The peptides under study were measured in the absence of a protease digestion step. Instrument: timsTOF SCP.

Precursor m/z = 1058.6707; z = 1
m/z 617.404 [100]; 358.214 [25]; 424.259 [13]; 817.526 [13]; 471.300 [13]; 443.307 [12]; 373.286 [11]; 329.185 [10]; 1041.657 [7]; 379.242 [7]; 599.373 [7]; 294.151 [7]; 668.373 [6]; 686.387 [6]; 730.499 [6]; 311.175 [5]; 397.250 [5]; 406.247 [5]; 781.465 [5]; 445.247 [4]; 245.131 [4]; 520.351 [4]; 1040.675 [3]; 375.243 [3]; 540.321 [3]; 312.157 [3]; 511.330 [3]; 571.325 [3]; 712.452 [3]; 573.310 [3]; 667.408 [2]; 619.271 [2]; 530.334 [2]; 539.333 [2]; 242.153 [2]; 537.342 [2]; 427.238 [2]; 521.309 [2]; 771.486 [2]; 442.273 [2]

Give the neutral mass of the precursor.
It is 1057.663 Da, since (m/z − 1.00728) × 1 gives that value.

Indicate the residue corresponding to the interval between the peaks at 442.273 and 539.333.
The step is 97.060; proline (P) has residue mass 97.053 and matches it.

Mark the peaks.
* 242.153 = b2
* 245.131 = internal-PF
* 329.185 = b3
* 358.214 = internal-IPF
* 373.286 = y3
* 424.259 = b4-H2O
* 442.273 = b4
* 445.247 = internal-SIPF
* 471.300 = internal-IPFL
* 511.330 = a5
* 520.351 = y4
* 521.309 = b5-H2O
* 539.333 = b5
* 617.404 = y5
* 668.373 = b6-H2O
* 686.387 = b6
* 730.499 = y6
* 781.465 = b7-H2O
* 817.526 = y7
* 1040.675 = precursor-H2O
* 1041.657 = precursor-NH3

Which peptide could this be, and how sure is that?
QISIPFLLK - confident

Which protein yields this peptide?
Protein Niban 2 (NIBAN2, Q96TA1), residues 498 to 506.